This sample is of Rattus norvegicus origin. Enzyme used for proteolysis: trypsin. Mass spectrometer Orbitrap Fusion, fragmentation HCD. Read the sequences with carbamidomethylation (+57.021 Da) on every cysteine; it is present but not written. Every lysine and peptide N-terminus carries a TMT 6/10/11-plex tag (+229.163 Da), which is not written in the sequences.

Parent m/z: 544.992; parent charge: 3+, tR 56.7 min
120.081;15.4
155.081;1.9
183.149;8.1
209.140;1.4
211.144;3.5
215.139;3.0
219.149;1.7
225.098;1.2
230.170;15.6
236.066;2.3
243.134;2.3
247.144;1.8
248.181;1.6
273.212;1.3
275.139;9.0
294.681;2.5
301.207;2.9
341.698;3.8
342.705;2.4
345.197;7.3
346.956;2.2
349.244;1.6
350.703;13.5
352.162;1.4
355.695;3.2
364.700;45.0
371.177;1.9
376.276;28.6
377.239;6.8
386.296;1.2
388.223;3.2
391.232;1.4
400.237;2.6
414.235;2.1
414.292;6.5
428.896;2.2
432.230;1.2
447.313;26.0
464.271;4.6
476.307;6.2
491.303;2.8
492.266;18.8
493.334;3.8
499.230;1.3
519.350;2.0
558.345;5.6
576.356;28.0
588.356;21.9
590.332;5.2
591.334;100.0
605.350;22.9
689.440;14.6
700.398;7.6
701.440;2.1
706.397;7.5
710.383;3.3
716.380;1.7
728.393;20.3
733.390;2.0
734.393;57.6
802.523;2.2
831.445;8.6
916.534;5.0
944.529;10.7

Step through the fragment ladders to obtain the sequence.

Precursor m/z 544.992, charge 3+, neutral mass 1631.954 Da.

y ions read from the C-terminal end; the starting point is water plus a proton (19.018):
y1 376.276: +357.258 = K(+229.16)
y2 447.313: +71.037 = A
y3 576.356: +129.043 = E
y4 689.440: +113.084 = L/I
y5 802.523: +113.083 = L/I
How far from the last y ion to MH+? 830.44 = a gap, left open

b-ion ladder, read starting at the N-terminus, from a single proton (1.007):
b1 345.197: +344.190 = D with the terminal +229.16
b2 492.266: +147.069 = F
b3 605.350: +113.084 = L/I
b4 734.393: +129.043 = E
b5 831.445: +97.052 = P
b6 944.529: +113.084 = L/I

The matching sequence is DFLEPLLEAK, which has a calculated mass of 1631.954 Da. Telling L from I takes more than these masses.

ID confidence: 0.99
Peak identities:
- 376.276: y1 +K
- 447.313: y2 +A
- 576.356: y3 +E
- 689.440: y4 +L
- 802.523: y5 +L
- 345.197: b1 +D
- 492.266: b2 +F
- 605.350: b3 +L
- 734.393: b4 +E
- 831.445: b5 +P
- 944.529: b6 +L
- 558.345: y3-18
- 716.380: b4-18
- 464.271: a2
- 706.397: a4
- 916.534: a6
- 183.149: PL-28 internal
- 211.144: PL internal
- 215.139: LE-28 internal
- 243.134: LE internal
- 120.081: imm. F
- 230.170: cleaved tag